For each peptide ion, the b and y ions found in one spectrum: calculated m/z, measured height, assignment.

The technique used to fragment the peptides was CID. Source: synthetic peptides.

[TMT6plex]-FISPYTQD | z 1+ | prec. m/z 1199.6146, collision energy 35
-----
363.151/2 (y3)
377.239/24 (b1)
490.323/53 (b2)
577.355/97 (b3)
623.267/24 (y5)
674.407/4 (b4)
710.299/11 (y6)
823.383/3 (y7)
837.471/54 (b5)
938.518/55 (b6)
1066.577/100 (b7)
-----

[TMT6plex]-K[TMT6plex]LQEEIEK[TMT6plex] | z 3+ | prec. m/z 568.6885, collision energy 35
-----
188.642/2 (y1^2)
294.218/15 (b1^2)
350.760/20 (b2^2)
376.276/49 (y1)
414.789/41 (b3^2)
438.747/2 (y5^2)
479.310/82 (b4^2)
502.777/3 (y6^2)
505.318/52 (y2)
543.832/100 (b5^2)
559.319/25 (y7^2)
587.428/10 (b1)
600.374/47 (b6^2)
618.402/47 (y3)
664.895/59 (b7^2)
700.512/6 (b2)
747.445/36 (y4)
828.571/4 (b3)
876.488/23 (y5)
957.613/3 (b4)
1004.546/5 (y6)
1086.656/6 (b5)
1117.630/8 (y7)
1199.740/4 (b6)
1328.783/3 (b7)
-----

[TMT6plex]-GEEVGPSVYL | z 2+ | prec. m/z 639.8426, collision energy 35
-----
295.165/53 (y2)
394.234/3 (y3)
416.234/3 (b2)
481.266/5 (y4)
545.277/27 (b3)
578.318/8 (y5)
644.345/2 (b4)
701.367/9 (b5)
734.408/6 (y7)
885.452/5 (b7)
984.520/100 (b8)
1147.583/2 (b9)
-----

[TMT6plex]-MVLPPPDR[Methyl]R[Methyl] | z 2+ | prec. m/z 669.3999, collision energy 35
-----
189.135/5 (y1)
286.169/2 (y4^2)
359.251/29 (y2)
361.211/16 (b1)
383.222/2 (y6^2)
439.764/3 (y7^2)
460.279/38 (b2)
474.278/1 (y3)
489.298/1 (y8^2)
571.331/1 (y4)
573.363/100 (b3)
575.336/16 (b8^2)
765.437/28 (y6)
864.521/1 (b6)
878.521/5 (y7)
977.589/3 (y8)
979.548/58 (b7)
1149.665/32 (b8)
-----

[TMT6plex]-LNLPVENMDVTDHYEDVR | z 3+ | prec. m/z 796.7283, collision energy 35
-----
274.187/19 (y2)
409.693/2 (y6^2)
457.297/1 (b2)
518.257/1 (y4)
567.265/3 (y9^2)
570.381/11 (b3)
624.778/1 (y10^2)
667.434/2 (b4)
681.320/4 (y5)
690.298/1 (y11^2)
747.320/2 (y12^2)
766.502/9 (b5)
818.379/4 (y6)
854.432/5 (b13^2)
861.375/1 (y14^2)
895.545/6 (b6)
909.902/1 (y15^2)
933.406/4 (y7)
935.964/2 (b14^2)
1000.485/2 (b15^2)
1009.588/4 (b7)
1034.454/8 (y8)
1057.999/100 (b16^2)
1107.533/4 (b17^2)
1133.522/3 (y9)
1140.628/1 (b8)
1248.549/3 (y10)
1255.655/4 (b9)
1354.724/3 (b10)
1570.798/2 (b12)
-----

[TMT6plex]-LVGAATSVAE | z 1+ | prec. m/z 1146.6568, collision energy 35
-----
343.254/9 (b1)
442.323/20 (b2)
499.344/20 (b3)
570.381/38 (b4)
641.418/48 (b5)
742.466/51 (b6)
804.410/1 (y9)
829.498/58 (b7)
928.567/57 (b8)
999.604/100 (b9)
-----

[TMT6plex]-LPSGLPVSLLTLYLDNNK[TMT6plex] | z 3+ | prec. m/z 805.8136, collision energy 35
-----
376.276/50 (y1)
416.740/4 (y5^2)
440.307/15 (b2)
490.319/46 (y2)
498.272/8 (y6^2)
527.339/12 (b3)
554.814/15 (y7^2)
604.362/38 (y3)
605.337/27 (y8^2)
661.880/31 (y9^2)
697.445/35 (b5)
718.422/23 (y10^2)
719.389/88 (y4)
761.938/42 (y11^2)
794.497/100 (b6)
832.473/62 (y5)
893.566/8 (b7)
916.540/4 (y14^2)
945.051/4 (y15^2)
980.598/12 (b8)
995.536/65 (y6)
1093.682/15 (b9)
1108.620/15 (y7)
1206.766/8 (b10)
1209.668/8 (y8)
1307.814/4 (b11)
1420.898/15 (b12)
1583.961/8 (b13)
-----